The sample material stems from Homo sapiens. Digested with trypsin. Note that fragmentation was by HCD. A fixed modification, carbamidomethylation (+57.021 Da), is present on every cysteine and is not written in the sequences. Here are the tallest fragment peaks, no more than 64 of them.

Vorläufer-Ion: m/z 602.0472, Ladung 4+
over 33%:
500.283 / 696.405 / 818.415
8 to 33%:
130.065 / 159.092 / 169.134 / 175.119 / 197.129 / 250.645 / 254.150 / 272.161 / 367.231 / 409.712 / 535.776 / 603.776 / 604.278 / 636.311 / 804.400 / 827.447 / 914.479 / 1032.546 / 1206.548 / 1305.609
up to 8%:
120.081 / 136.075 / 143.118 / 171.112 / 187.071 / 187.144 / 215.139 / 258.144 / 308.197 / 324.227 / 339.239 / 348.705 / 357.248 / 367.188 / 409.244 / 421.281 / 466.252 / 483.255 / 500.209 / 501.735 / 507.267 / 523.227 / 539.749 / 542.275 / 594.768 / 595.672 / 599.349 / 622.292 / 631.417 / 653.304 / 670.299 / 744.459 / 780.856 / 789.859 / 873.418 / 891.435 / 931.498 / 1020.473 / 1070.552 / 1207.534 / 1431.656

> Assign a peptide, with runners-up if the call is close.
AAQHDLPASEGEVWSMPVPVER, probability 99%

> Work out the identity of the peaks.
  159.09 W immonium
  169.13 int. PV-CO
  175.12 y1
  187.07 int. EG
  197.13 int. PV
  250.65 y4^2
  348.71 y6^2
  367.19 b7^2
  483.26 y4-NH3
  500.28 y4
  501.74 b10-H2O^2
  523.23 b5
  542.28 y9-NH3^2
  594.77 b12-H2O^2
  599.35 y5
  603.78 b12^2
  604.28 b12^2 iso1
  636.31 b6
  653.30 b13^2
  696.41 y6
  780.86 b15-H2O^2
  789.86 b15^2
  804.40 b8
  827.45 y7
  873.42 b9-H2O
  891.44 b9
  914.48 y8
  1020.47 b10
  1206.55 b12
  1305.61 b13

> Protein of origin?
Katanin p60 ATPase-containing subunit A1 (KATNA1, O75449), residues 85 to 106.

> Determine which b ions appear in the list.
b5, b6, b7, b8, b9, b10, b12, b13 and b15.